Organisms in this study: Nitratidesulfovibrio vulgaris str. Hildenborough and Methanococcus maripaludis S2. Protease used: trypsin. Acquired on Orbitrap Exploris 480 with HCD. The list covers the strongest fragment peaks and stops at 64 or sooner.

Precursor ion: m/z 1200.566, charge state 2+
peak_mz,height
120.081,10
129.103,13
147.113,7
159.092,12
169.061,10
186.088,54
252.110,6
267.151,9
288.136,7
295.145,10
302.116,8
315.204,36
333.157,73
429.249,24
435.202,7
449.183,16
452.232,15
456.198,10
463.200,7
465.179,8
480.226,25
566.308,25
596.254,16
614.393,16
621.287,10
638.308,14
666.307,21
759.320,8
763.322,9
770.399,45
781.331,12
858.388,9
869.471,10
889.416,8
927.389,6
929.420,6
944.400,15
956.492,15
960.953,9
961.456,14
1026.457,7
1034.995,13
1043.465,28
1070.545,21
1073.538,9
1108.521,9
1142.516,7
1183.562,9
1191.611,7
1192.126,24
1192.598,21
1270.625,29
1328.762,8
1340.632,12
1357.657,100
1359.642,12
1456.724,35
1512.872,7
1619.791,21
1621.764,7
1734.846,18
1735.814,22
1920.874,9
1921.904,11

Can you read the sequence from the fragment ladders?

Neutral precursor mass: 2399.117 Da, from m/z 1200.566 at charge 2+.

The y series is read from the C-terminus and starts from water plus a proton (19.018):
y1 147.113: +128.095 = K
y3 315.204: +168.091 = tentatively A + P, order unknown
y4 429.249: +114.045 = N
y5 566.308: +137.059 = H
y7 770.399: +204.091 = tentatively F + G, order unknown
y8 869.471: +99.072 = V
y9 956.492: +87.021 = S
y10 1070.545: +114.053 = N
y12 1270.625: +200.080 = tentatively A + E, or C + P, order unknown
y13 1357.657: +87.032 = S
y14 1456.724: +99.067 = V
y15 1619.791: +163.067 = Y
From the final y ion to the whole peptide (MH+): 780.33 = an unresolved gap

Take a proton (1.007) as the start and read the b series from the N-terminus:
b2 186.088: +185.081 = tentatively A + N, or G + Q, order unknown
b3 333.157: +147.069 = F
b4 480.226: +147.069 = F
b5 666.307: +186.081 = W
b6 781.331: +115.024 = D
b7 944.400: +163.069 = Y
b8 1043.465: +99.065 = V

These steps get as far as [185.081 Da]FFWDYVS[200.080 Da]NSV[204.091 Da]HN[168.091 Da]K, leaving the gaps open.

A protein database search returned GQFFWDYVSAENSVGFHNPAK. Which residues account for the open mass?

- GQ: calculated 185.080, observed 185.081
- AE: calculated 200.080, observed 200.080
- GF: calculated 204.090, observed 204.091
- PA: calculated 168.090, observed 168.091
Total: 2399.097 Da calculated, 2399.117 Da from the precursor.

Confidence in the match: 99%
Fragment annotation: 147.113 -> y1, 315.204 -> y3, 429.249 -> y4, 566.308 -> y5, 770.399 -> y7, 869.471 -> y8, 956.492 -> y9, 1070.545 -> y10, 1270.625 -> y12, 1357.657 -> y13, 1456.724 -> y14, 1619.791 -> y15, 960.953 -> y17++, 186.088 -> b2, 333.157 -> b3, 480.226 -> b4, 666.307 -> b5, 781.331 -> b6, 944.400 -> b7, 1043.465 -> b8, 129.103 -> y1-H2O, 1340.632 -> y13-NH3, 169.061 -> b2-NH3, 463.200 -> b4-NH3, 763.322 -> b6-H2O, 452.232 -> a4, 638.308 -> a5, 252.110 -> internal-HN, 267.151 -> internal-FF-CO, 295.145 -> internal-FF, 302.116 -> internal-WD, 449.183 -> internal-FWD, 465.179 -> internal-WDY, 596.254 -> internal-FFWD, 120.081 -> imm(F), 159.092 -> imm(W), 961.456 -> y17++ isotope